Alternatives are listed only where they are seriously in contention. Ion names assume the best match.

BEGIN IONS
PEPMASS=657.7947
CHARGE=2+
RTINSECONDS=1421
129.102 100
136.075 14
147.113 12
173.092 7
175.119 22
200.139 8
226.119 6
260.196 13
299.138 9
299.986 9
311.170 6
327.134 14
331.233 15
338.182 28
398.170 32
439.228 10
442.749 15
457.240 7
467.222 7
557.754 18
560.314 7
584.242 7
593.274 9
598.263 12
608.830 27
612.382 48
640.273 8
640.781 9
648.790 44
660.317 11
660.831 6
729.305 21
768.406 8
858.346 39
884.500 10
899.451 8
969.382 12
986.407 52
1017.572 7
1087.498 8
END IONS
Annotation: y1 +R = 175.12, y2 +Y = 338.18, y3 +E = 467.22, y4 +M = 598.26, y5 +M = 729.31, y6 +E = 858.35, y7 +Q = 986.41, y8 2+ +K = 557.75, y9 2+ +A = 593.27, b4 = 457.24, y7-NH3 = 969.38, b3-H2O = 311.17, b4-H2O = 439.23, a2 = 173.09, p-H2O 2+ = 648.79, int. AK = 200.14, imm. Y = 136.08
Proposed peptide: Q(deam)AKQEMMEYR, secure, 99%
Mods: deamidation on Q1
Formula: C54H87N15O19S2
Error: +0.3 ppm
Explained intensity: 45%
Taxon: Homo sapiens
Observed mass: 1313.575 Da
Stretches of unproven order: none

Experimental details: Source organism: Homo sapiens. Deep proteome mapping of normal healthy human ureter tissue. Whole-tissue protein extract was prefractionated by OFFGel isoelectric focusing into 12 fractions, each digested and analysed separately, and the resulting proteome was compared qualitatively with urine, urinary exosome, kidney, bladder and prostate databases. Conditions of this sample: run type: fraction series; material: ureter tissue; clinical group: healthy; extract: whole tissue protein extract, OFFGel isoelectric focusing prefractionation, tryptic digest; method: Q Exactive, 120 min reversed-phase gradient, DDA; fraction: OFFGel fraction 4. Digestion: trypsin. The fragments were produced by HCD.